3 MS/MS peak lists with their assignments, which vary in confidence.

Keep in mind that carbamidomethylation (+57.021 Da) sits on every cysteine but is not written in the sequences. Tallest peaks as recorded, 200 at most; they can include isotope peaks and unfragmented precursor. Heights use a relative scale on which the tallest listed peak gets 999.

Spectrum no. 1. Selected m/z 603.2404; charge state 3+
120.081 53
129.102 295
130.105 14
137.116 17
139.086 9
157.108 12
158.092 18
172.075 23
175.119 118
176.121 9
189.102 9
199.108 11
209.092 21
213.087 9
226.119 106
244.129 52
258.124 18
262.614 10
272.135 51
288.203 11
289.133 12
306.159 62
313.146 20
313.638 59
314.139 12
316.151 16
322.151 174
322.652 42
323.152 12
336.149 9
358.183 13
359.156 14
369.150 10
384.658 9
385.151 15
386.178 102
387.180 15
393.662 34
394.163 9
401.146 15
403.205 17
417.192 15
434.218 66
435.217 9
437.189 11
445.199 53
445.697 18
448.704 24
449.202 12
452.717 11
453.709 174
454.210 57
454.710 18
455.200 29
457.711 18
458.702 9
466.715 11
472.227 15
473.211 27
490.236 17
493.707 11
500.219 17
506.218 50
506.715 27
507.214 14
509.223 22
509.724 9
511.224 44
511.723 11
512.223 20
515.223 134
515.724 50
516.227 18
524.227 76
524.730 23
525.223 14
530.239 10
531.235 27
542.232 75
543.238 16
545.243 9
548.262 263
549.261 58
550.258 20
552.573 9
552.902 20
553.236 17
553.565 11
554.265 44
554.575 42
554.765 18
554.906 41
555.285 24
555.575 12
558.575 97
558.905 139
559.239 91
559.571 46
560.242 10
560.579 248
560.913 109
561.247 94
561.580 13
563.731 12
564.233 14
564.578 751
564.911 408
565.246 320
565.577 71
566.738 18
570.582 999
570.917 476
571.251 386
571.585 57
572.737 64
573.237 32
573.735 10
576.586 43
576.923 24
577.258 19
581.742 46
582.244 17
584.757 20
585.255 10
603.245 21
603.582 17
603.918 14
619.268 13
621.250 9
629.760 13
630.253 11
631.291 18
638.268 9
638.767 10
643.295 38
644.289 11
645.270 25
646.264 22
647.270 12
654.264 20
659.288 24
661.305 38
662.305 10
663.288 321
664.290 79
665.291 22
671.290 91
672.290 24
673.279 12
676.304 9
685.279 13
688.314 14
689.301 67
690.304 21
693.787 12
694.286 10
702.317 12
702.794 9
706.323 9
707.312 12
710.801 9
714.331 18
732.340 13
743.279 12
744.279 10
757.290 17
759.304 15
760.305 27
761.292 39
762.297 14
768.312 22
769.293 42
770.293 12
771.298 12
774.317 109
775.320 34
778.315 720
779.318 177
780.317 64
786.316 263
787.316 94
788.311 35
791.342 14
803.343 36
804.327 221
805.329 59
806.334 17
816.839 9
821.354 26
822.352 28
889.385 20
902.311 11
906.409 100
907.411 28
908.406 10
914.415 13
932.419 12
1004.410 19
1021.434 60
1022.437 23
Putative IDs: {"RDNSS(ph)FDKDDNQMR": "90%", "RDNS(ph)SFDKDDNQMR": "5%"}
Protein match: R3H domain-containing protein 1 (R3HDM1, Q15032) | Protein positions: 258-271 | Order not fixed by the main ion series: R1-D2
Labelled peaks, assuming the first: precursor-H3PO4+++ = 570.582 | y6 = 778.315 | precursor-H3PO4+++ M+1 = 570.917 | precursor-H3PO4+++ M+2 = 571.251 | y5 = 663.288 | y4 = 548.262 | b7-H3PO4 = 804.327 | y6 M+1 = 779.318 | y7++ = 453.709 | y1 = 175.119 | b3 = 386.178 | y7 = 906.409 | y5 M+1 = 664.290 | b9-H3PO4++ = 524.227 | b5-H3PO4 = 542.232 | b6-H3PO4 = 689.301 | y3 = 434.218 | y6 M+2 = 780.317 | y2 = 306.159 | y8 = 1021.434 | b7-H3PO4 M+1 = 805.329 | y4 M+1 = 549.261 | y7++ M+1 = 454.210 | precursor-H3PO4+++ M+3 = 571.585 | y7-NH3++ = 445.199 | imm F = 120.081 | int. DK = 244.129 | b2 = 272.135 | int. FDKD = 506.218 | b10-H3PO4++ = 581.742 | y8++ = 511.224 | y6-NH3 = 761.292 | b4-H2O = 455.200 | y7 M+1 = 907.411 | y4-NH3 = 531.235 | y6-H2O = 760.305 | b4 = 473.211 | b9-H3PO4++ M+1 = 524.730 | y8 M+1 = 1022.437 | y5 M+2 = 665.291 | b13-H3PO4++ = 768.312 | y5-NH3 = 646.264 | precursor+++ = 603.245 | b6-H3PO4 M+1 = 690.304 | y9++ = 584.757 | y7-NH3 = 889.385 | y4 M+2 = 550.258 | y8-NH3 = 1004.410 | y7-NH3++ M+1 = 445.697 | y1-NH3 = 158.092 | y7++ M+2 = 454.710 | b10-H3PO4++ M+1 = 582.244 | precursor+++ M+1 = 603.582 | b7-H3PO4 M+2 = 806.334 | b5-H3PO4 M+1 = 543.238 | b3 M+1 = 387.180 | y3-NH3 = 417.192 | precursor+++ M+2 = 603.918 | b9-H3PO4++ M+2 = 525.223 | y6-NH3 M+1 = 762.297 | int. FDKD M+1 = 507.214 | int. DKD = 359.156 | y10-H3PO4++ = 619.268 | a3 = 358.183 | y2-NH3 = 289.133 | b8-H3PO4 = 932.419 | y5-NH3 M+1 = 647.270 | y1-H2O = 157.108 | b8-H3PO4++ = 466.715 | b7 = 902.311 | y8++ M+1 = 511.723 | y9++ M+1 = 585.255 | b3-NH3 = 369.150 | b11-H3PO4++ = 638.767 | y7 M+2 = 908.406 | y3 M+1 = 435.217 | b12-H3PO4++ = 702.794 | y1 M+1 = 176.121

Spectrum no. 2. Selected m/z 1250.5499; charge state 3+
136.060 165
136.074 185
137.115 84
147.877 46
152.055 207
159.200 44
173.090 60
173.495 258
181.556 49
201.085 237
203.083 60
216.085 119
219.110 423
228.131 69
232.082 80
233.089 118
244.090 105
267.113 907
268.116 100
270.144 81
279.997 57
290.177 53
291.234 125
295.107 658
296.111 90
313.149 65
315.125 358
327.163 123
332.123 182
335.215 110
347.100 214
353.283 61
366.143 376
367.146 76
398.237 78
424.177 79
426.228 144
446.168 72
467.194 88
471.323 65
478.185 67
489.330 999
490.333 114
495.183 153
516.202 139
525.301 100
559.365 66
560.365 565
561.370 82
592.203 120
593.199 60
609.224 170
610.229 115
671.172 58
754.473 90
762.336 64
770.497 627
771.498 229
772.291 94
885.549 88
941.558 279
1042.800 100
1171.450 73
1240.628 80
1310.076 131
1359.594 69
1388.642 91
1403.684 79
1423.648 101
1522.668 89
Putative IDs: not identified

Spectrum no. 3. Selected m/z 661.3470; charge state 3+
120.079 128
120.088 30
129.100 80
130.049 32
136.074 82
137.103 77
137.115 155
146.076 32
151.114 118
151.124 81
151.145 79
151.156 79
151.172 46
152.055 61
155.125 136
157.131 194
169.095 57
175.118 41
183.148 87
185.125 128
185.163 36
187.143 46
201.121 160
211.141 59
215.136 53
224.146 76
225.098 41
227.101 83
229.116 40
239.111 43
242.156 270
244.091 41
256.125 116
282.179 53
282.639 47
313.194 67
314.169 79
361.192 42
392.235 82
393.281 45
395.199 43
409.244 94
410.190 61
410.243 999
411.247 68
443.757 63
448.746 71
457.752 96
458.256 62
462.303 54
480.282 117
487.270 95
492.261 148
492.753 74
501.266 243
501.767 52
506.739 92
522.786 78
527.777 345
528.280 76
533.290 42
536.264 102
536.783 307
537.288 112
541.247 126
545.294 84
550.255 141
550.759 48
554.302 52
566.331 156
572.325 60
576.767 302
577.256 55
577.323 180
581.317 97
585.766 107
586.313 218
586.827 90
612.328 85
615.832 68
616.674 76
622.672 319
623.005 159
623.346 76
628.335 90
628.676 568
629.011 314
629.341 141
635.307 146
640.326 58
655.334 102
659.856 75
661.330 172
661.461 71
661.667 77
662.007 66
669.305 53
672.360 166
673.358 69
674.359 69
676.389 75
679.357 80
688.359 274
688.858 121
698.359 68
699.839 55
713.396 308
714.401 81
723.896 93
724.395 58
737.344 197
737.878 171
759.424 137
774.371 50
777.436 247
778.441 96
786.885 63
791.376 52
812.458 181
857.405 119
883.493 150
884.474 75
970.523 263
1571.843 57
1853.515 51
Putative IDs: {"R(+10)ILS(ph)DVTHSAVFGVPASK(+8)": "99%"}
Protein match: AP2-associated protein kinase 1 (AAK1, Q2M2I8) | Protein positions: 634-651 | Order not fixed by the main ion series: R1-L3, S4-V6
Labelled peaks: y4 = 410.243 | precursor-H3PO4+++ = 628.676 | precursor-H3PO4+++ M+1 = 629.011 | y7 = 713.396 | b10-H3PO4++ = 536.783 | b10-H2O++ = 576.767 | b13-H3PO4++ = 688.359 | y2 = 242.156 | y10 = 970.523 | b7-H3PO4 = 777.436 | b9-H3PO4++ = 501.266 | b11-H3PO4++ = 586.313 | b13++ = 737.344 | y8 = 812.458 | b5-H3PO4 = 577.323 | precursor+++ = 661.330 | b14-H3PO4++ = 737.878 | int. VT = 201.121 | y6 = 566.331 | y1-H2O = 137.115 | y9 = 883.493 | b11++ = 635.307 | precursor-H3PO4+++ M+2 = 629.341 | b9++ = 550.255 | y1 = 155.125 | imm F = 120.079 | b9-H2O++ = 541.247 | b13-H3PO4++ M+1 = 688.858 | b7-H2O = 857.405 | int. PAS = 256.125 | b10-H3PO4++ M+1 = 537.288 | b10++ = 585.766 | precursor-H2O+++ = 655.334 | b8-H3PO4++ = 457.752 | b7-H3PO4 M+1 = 778.441 | b8++ = 506.739 | y11-H2O++ = 545.294 | y4-H2O = 392.235 | y7 M+1 = 714.401 | precursor+++ M+1 = 661.667 | y2-H2O = 224.146 | b6-H3PO4 = 676.389 | y4 M+1 = 411.247 | y3 = 313.194 | precursor+++ M+2 = 662.007 | b14++ = 786.885 | b8-H3PO4++ M+1 = 458.256 | b15-H3PO4 = 1571.843 | int. PA = 169.095 | b12-H2O++ = 699.839 | b10-NH3++ = 577.256 | b4-H3PO4 = 462.303 | y11++ = 554.302 | b9-H3PO4++ M+1 = 501.767 | b6 = 774.371 | b9++ M+1 = 550.759 | b3 = 393.281 | int. HSAV = 395.199 | int. TH = 239.111 | int. HS = 225.098

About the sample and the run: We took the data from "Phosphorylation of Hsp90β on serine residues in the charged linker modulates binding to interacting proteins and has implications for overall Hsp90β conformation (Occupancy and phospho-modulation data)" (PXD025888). The sample derives from Homo sapiens. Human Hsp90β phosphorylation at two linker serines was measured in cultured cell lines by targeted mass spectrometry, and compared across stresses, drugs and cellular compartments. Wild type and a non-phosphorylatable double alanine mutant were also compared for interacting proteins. The spectra were recorded on Orbitrap Fusion.